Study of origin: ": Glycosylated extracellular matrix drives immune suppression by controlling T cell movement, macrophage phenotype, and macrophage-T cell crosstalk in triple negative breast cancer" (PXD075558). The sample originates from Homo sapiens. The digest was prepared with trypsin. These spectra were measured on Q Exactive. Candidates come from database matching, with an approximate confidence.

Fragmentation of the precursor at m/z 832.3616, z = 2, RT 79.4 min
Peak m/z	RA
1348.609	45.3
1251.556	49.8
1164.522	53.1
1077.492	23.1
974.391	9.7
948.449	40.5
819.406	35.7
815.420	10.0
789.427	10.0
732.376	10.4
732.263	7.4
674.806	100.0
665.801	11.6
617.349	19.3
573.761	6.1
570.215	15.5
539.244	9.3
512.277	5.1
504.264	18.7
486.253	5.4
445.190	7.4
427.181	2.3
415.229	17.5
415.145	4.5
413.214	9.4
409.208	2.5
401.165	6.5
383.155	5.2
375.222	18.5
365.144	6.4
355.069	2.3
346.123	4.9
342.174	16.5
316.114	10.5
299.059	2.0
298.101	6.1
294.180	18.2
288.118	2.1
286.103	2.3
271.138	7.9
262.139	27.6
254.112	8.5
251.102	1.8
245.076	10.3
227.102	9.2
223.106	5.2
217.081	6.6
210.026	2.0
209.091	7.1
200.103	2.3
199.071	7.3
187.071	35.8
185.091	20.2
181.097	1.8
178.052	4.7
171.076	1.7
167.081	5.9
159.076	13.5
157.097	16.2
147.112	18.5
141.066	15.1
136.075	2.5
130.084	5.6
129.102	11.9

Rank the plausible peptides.
  ADEPSSEESDLEIDK [confident]

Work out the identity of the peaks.
147.112 -> y_1, 262.139 -> y_2, 375.222 -> y_3, 504.264 -> y_4, 617.349 -> y_5, 732.376 -> y_6, 819.406 -> y_7, 948.449 -> y_8, 1077.492 -> y_9, 539.244 -> y_9 2+, 1164.522 -> y_10, 1251.556 -> y_11, 1348.609 -> y_12, 674.806 -> y_12 2+, 187.071 -> b_2, 316.114 -> b_3, 129.102 -> y_1-H2O, 130.084 -> y_1-NH3, 486.253 -> y_4-H2O, 573.761 -> y_10-H2O 2+, 665.801 -> y_12-H2O 2+, 298.101 -> b_3-H2O, 159.076 -> a_2, 288.118 -> a_3, 157.097 -> int(PS-CO), 167.081 -> int(PS-H2O), 185.091 -> int(PS), 199.071 -> int(SE-H2O), 209.091 -> int(EP-H2O), 217.081 -> int(SE), 227.102 -> int(EP), 245.076 -> int(DE), 346.123 -> int(SEE), 401.165 -> int(EPSS), 445.190 -> int(ESDL)